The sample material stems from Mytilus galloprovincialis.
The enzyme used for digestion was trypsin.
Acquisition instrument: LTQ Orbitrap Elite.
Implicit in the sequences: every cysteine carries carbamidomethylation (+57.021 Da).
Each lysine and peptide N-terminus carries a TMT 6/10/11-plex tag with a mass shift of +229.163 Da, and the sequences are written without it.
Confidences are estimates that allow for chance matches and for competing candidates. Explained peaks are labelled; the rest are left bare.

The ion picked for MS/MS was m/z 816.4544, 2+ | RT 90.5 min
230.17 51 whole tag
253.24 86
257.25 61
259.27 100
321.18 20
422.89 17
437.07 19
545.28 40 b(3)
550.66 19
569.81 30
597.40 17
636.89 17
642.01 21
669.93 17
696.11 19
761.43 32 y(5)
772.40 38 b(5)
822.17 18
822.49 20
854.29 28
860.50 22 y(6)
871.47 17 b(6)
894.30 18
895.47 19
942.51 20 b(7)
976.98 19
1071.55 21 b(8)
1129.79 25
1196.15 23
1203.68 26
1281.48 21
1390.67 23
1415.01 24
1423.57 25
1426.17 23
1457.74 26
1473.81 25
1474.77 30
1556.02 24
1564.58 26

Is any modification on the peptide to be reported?
No.

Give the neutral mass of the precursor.
Neutral mass: 1630.894 Da; formula: (m/z − 1.00728) × 2.

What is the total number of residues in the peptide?
Number of residues: 11.

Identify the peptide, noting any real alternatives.
EADINVAEGQK
Match confidence: 99%